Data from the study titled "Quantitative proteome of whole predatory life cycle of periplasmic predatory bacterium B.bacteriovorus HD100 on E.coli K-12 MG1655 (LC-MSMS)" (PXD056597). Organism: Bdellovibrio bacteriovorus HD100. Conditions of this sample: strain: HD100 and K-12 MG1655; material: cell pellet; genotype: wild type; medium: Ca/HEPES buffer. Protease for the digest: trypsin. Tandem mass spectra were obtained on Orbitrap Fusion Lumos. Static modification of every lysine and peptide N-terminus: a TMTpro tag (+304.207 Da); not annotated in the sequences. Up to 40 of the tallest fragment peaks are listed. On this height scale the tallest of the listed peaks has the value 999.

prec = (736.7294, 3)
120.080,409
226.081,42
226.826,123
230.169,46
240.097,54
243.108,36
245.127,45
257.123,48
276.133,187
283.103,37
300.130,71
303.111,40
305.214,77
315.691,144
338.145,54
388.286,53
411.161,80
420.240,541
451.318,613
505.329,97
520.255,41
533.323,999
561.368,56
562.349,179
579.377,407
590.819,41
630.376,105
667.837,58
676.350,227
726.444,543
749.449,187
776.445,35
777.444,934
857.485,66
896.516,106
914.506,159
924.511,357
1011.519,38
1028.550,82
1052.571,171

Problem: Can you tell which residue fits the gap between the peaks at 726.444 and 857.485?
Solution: The spacing comes out at 131.041. That corresponds to methionine (M), residue mass 131.040.

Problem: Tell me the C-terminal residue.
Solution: Lysine (K).

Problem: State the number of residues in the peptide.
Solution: The peptide has 13 residues.

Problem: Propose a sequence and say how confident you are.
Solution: DIPFFQQNGMFQK (almost certain, 99%)

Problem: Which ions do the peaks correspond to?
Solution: [(533.323, "b2"), (777.444, "b4"), (451.318, "y1"), (726.444, "y3"), (420.240, "b1"), (120.080, "F immonium"), (579.377, "y2"), (924.511, "b5"), (276.133, "int FQ"), (749.449, "a4"), (562.349, "y2-NH3"), (1052.571, "b6"), (914.506, "y5"), (896.516, "a5"), (630.376, "b3"), (505.329, "a2"), (1028.550, "y6"), (305.214, "intact tag"), (300.130, "int QNG"), (857.485, "y4"), (561.368, "y2-H2O"), (257.123, "int QQ"), (245.127, "int PF"), (520.255, "int PFFQ"), (303.111, "int NGM"), (1011.519, "y6-NH3"), (243.108, "int QN")]

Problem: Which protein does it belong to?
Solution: Uncharacterized protein (Bd2456, Q6MKE2), residues 125 to 137.